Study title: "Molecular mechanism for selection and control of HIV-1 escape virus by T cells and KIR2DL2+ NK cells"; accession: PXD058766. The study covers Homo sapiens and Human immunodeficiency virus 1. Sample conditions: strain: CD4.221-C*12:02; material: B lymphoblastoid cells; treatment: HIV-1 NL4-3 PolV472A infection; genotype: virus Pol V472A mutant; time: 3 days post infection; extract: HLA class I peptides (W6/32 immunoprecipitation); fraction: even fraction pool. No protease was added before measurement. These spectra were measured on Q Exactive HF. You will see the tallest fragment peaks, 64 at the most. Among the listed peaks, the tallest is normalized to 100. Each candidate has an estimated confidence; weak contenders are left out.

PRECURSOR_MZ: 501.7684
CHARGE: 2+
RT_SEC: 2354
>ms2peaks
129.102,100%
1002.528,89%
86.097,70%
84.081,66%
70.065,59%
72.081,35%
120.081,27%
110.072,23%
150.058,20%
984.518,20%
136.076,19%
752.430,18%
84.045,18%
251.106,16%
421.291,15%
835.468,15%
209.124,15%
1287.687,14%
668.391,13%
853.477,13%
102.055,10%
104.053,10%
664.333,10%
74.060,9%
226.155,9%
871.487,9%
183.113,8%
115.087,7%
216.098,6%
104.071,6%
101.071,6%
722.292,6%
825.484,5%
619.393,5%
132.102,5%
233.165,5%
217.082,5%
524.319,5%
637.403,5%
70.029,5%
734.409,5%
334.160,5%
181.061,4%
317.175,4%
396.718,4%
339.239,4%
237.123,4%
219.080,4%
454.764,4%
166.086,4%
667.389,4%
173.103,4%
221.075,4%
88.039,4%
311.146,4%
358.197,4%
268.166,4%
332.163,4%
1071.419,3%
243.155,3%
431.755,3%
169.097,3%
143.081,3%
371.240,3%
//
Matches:
1. [-17.0265]-QVKGKIDTM (confidence 99%)
Mods: cyclisation to pyroglutamate on the N-terminus; Formula: C43H75N11O14S; Theoretical neutral mass: 1001.5216 Da; Protein match: Mediator of RNA polymerase II transcription subunit 10 (MED10, Q9BTT4); Location: 94-102; Taxon: Homo sapiens; Neutral mass: 1001.522 Da
Fragment annotation:
| m/z | ion |
|---|---|
| 72.081 | imm(V) |
| 74.060 | imm(T) |
| 84.045 | a1 |
| 84.081 | imm(K-NH3) |
| 86.097 | imm(L/I) |
| 88.039 | imm(D) |
| 101.071 | imm(Q) |
| 104.053 | imm(M) |
| 150.058 | y1 |
| 183.113 | a2 |
| 251.106 | y2 |
| 396.718 | y7²⁺ |
| 524.319 | b5 |
| 619.393 | b6-H2O |
| 637.403 | b6 |
| 664.333 | y6 |
| 752.430 | b7 |
| 825.484 | a8 |
| 835.468 | b8-H2O |
| 853.477 | b8 |
| 1002.528 | precursor |